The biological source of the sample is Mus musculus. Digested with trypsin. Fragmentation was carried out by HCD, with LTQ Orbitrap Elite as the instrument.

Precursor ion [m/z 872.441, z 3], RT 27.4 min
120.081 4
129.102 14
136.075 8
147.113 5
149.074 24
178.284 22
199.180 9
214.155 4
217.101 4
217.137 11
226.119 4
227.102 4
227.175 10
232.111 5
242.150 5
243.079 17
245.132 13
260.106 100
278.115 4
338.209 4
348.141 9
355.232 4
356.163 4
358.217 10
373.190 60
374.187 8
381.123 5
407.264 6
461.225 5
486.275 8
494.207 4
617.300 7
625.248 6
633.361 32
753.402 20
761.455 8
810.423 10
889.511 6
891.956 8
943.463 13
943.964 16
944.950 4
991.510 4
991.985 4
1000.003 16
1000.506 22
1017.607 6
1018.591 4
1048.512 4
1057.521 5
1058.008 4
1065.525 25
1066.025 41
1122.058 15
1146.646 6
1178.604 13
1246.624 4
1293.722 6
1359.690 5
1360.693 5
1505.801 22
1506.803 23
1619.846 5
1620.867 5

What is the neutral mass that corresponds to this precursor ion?
Using (m/z − 1.00728) × 3, the mass is 2614.301 Da.

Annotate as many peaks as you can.
120.081 [immonium F], 129.102 [y1-H2O], 136.075 [immonium Y], 147.113 [y1], 199.180 [int(LI-CO)], 214.155 [int(QL-CO)], 217.101 [int(LC)], 217.137 [int(IM-CO)], 227.102 [int(PE)], 227.175 [int(LI)], 232.111 [a2], 242.150 [int(QL)], 243.079 [b2-NH3], 245.132 [int(IM)], 260.106 [b2], 278.115 [int(YN)], 348.141 [int(MLC)], 355.232 [int(QLI)], 356.163 [b3-NH3], 358.217 [int(LIM)], 373.190 [b3], 381.123 [int(CYN)], 407.264 [y3], 461.225 [int(IMLC)], 486.275 [b4], 494.207 [int(LCYN)], 633.361 [y5], 753.402 [y12²⁺], 761.455 [y6], 810.423 [y13²⁺], 889.511 [y7], 891.956 [y14²⁺], 943.463 [y15²⁺], 943.964 [y15²⁺ M+1], 991.985 [b16²⁺], 1000.003 [y16²⁺], 1000.506 [y16²⁺ M+1], 1017.607 [y8], 1065.525 [y17²⁺], 1066.025 [y17²⁺ M+1], 1122.058 [y18²⁺], 1146.646 [y9], 1178.604 [y19²⁺], 1293.722 [y10], 1505.801 [y12], 1506.803 [y12 M+1], 1619.846 [y13]

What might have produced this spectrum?
1) MQLIMLCYNPDFEKQKPEFLK, probability 0.99